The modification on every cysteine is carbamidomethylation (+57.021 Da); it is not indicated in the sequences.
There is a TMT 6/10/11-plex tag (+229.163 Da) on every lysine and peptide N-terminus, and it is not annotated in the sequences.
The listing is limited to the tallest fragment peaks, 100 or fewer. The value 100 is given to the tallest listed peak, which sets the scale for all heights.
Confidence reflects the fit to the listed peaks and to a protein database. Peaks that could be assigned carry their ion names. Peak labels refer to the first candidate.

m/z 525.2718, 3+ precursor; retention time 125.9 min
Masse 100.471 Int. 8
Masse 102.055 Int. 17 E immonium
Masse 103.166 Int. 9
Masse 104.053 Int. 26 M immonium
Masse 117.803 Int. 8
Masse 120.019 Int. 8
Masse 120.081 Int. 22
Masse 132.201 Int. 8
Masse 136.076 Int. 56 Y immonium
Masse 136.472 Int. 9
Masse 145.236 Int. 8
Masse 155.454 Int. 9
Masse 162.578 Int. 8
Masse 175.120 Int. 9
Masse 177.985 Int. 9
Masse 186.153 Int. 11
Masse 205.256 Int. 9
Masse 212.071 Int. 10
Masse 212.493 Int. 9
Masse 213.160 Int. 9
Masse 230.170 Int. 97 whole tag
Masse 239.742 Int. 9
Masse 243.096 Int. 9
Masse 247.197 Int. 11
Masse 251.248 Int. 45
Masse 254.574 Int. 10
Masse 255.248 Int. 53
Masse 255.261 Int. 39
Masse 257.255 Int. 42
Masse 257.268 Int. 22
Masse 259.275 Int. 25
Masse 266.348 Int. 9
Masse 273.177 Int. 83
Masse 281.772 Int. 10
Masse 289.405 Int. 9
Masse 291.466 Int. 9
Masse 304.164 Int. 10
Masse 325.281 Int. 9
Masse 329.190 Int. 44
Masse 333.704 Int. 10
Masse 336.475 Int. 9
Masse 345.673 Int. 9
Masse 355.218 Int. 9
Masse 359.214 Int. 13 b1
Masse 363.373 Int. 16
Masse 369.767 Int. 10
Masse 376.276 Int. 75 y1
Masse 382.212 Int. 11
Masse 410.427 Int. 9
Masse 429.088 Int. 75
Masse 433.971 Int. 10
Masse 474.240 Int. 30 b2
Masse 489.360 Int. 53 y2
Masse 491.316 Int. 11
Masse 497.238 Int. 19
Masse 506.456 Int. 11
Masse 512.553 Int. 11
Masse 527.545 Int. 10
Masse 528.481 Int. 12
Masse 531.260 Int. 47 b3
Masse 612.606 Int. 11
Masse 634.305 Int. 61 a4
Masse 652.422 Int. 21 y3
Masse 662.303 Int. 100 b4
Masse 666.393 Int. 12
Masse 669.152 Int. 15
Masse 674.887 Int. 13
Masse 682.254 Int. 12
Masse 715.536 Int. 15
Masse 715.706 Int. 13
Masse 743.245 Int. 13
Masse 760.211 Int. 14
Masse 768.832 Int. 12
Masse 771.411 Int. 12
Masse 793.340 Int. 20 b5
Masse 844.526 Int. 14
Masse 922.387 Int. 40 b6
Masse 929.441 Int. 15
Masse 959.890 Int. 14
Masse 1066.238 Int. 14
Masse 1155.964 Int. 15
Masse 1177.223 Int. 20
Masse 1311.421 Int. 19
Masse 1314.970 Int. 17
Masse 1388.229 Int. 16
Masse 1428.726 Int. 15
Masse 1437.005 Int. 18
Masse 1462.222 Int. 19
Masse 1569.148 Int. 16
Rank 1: EDGMMEYLK (very high, 99%)
Formula: C63[13C]8H114N12[15N]2O21S2
Calculated monoisotopic mass: 1572.7933 Da
Matched intensity: 35%
Backbone bonds with an ion: 8 of 8
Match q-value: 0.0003
Organism: Cyprinodon variegatus

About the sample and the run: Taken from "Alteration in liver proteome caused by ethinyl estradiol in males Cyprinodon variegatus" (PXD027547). Sample species: Cyprinodon variegatus. The study asks how the synthetic estrogen ethinyl estradiol changes the liver proteome of adult male sheepshead minnow. Fish were exposed to 100 ng/L ethinyl estradiol or a DMSO solvent control for 7 days. Five pools per treatment, each of three fish, were labelled in one TMT10-plex set and split into 8 fractions. Conditions of this sample: run type: fraction series; material: liver; sex: male; TMT mix: 5 ethinyl estradiol 100 ng/L pools and 5 solvent control (DMSO) pools; time: 7 days exposure. The sample was digested using trypsin. Data were collected on LTQ Orbitrap Elite.